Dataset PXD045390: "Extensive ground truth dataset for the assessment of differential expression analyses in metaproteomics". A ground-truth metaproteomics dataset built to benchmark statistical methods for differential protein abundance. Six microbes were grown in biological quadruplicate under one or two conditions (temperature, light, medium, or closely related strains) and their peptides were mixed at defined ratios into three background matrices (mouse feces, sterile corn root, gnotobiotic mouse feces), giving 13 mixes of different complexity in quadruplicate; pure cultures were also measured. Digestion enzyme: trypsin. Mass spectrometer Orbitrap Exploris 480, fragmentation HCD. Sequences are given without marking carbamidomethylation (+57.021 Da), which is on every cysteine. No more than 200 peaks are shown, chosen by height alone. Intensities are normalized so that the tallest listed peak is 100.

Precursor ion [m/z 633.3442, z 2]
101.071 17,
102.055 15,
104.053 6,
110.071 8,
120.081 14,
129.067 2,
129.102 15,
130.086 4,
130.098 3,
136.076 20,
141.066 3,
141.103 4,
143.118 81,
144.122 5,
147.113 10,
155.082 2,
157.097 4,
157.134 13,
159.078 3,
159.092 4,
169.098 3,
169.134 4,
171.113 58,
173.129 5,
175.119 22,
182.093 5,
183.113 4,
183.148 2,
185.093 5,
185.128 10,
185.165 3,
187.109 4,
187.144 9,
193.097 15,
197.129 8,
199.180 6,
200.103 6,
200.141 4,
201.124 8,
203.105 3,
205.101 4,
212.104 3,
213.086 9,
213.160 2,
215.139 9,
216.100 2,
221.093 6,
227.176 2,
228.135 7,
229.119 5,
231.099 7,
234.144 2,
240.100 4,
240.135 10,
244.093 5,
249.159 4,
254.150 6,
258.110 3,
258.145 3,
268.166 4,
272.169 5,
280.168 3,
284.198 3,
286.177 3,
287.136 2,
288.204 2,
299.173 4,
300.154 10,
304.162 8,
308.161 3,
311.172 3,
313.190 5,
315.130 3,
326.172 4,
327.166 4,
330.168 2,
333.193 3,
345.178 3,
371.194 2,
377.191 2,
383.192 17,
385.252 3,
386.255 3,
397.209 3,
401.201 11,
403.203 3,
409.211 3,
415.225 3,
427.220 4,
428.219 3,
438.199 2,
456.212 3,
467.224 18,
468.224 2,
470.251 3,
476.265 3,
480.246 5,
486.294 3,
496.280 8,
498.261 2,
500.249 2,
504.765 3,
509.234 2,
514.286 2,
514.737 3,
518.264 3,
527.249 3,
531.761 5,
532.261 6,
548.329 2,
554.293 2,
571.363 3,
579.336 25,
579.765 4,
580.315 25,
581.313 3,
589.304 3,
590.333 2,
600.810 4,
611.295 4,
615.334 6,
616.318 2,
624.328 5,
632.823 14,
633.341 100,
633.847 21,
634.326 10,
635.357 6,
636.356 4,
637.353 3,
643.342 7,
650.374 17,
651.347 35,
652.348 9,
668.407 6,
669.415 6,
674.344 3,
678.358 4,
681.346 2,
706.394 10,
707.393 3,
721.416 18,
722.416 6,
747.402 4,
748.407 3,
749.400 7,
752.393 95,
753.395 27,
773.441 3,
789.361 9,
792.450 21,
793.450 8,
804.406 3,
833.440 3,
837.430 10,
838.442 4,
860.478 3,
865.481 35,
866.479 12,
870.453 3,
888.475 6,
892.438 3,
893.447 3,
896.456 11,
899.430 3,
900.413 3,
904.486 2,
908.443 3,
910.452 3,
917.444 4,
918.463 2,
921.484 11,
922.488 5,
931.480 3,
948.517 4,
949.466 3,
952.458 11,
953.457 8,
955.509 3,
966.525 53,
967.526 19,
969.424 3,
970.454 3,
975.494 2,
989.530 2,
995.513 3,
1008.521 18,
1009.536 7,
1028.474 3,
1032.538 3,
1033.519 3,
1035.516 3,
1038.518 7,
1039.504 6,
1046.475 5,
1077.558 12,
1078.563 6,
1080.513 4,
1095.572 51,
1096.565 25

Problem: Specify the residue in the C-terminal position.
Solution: Arginine [R].

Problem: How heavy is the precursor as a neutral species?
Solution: Taking the proton mass 1.00728 off the m/z and then multiplying by 2 gives 1264.674 Da.

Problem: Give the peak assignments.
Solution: imm. E (102.055) | imm. Y (136.076) | a2 (143.118) | a2 M+1 (144.122) | AL-CO internal (157.134) | b2 (171.113) | y1 (175.119) | AL internal (185.128) | TL-CO internal (187.144) | TL-H2O internal (197.129) | VE-CO internal (201.124) | ET-H2O internal (213.086) | TL internal (215.139) | VE internal (229.119) | ET internal (231.099) | LTA-H2O internal (268.166) | LTA internal (286.177) | y2-NH3 (287.136) | b3 (300.154) | y2 (304.162) | VET internal (330.168) | b4-H2O (383.192) | b4 (401.201) | y3 (467.224) | y3 M+1 (468.224) | a5 (486.294) | b5-H2O (496.280) | b5 (514.286) | y4 (580.315) | y4 M+1 (581.313) | y10-NH3^2+ (589.304) | b6 (615.334) | precursor-H2O^2+ (624.328) | precursor^2+ (633.341) | precursor^2+ M+1 (633.847) | y5 (651.347) | y5 M+1 (652.348) | y6 (752.393) | y6 M+1 (753.395) | y7 (865.481) | y7 M+1 (866.479) | y8-H2O (948.517) | y8 (966.525) | y8 M+1 (967.526) | y9-H2O (1077.558) | y9-H2O M+1 (1078.563) | y9 (1095.572)

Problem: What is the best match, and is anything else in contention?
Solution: AVETLTALYER (90%)

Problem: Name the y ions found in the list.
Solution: y1, y2, y3, y4, y5, y6, y7, y8 and y9.

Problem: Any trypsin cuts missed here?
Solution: None present.

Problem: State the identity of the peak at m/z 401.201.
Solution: m/z 401.201 = b4; the first 4 residues (AVET), charge 1+.